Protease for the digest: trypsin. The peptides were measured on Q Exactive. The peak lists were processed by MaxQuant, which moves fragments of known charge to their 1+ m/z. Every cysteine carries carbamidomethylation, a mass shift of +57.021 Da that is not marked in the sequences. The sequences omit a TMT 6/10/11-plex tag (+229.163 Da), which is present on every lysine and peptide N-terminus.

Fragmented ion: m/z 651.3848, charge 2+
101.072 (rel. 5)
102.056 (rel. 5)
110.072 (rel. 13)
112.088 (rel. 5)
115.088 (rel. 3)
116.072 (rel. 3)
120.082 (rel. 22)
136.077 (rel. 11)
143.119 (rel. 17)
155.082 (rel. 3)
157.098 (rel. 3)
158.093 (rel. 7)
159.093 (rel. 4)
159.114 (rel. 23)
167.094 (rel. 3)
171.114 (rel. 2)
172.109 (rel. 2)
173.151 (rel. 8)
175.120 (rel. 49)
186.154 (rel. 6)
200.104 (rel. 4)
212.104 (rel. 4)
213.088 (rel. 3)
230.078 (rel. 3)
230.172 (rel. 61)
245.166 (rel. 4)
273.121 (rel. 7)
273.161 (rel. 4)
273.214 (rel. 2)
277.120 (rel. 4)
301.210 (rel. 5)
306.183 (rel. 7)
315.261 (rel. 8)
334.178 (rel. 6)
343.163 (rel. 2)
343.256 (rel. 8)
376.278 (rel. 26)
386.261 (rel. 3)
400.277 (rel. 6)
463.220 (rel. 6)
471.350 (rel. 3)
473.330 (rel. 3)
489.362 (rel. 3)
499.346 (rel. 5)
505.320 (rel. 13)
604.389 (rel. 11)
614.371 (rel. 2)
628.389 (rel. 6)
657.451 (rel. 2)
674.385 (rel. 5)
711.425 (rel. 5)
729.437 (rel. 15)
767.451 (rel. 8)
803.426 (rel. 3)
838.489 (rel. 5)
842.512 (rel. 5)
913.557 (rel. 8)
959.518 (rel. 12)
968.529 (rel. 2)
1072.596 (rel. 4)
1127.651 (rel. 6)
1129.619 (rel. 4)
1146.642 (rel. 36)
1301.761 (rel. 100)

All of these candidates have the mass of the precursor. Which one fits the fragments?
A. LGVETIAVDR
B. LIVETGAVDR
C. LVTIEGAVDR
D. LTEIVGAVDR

Choice A, LGVETIAVDR.

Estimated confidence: near certain, 99%
Fragment assignments: immonium E (102.056), immonium R-NH3 (112.088), y1-NH3 (158.093), y1 (175.120), tag ion (230.172), y2-NH3 (273.121), a1 (315.261), b1 (343.256), b2 (400.277), a3 (471.350), b3 (499.346), b4 (628.389), y6 (674.385), b5-H2O (711.425), b5 (729.437), y7 (803.426), b7 (913.557), y9 (959.518), b9 (1127.651), p (1301.761)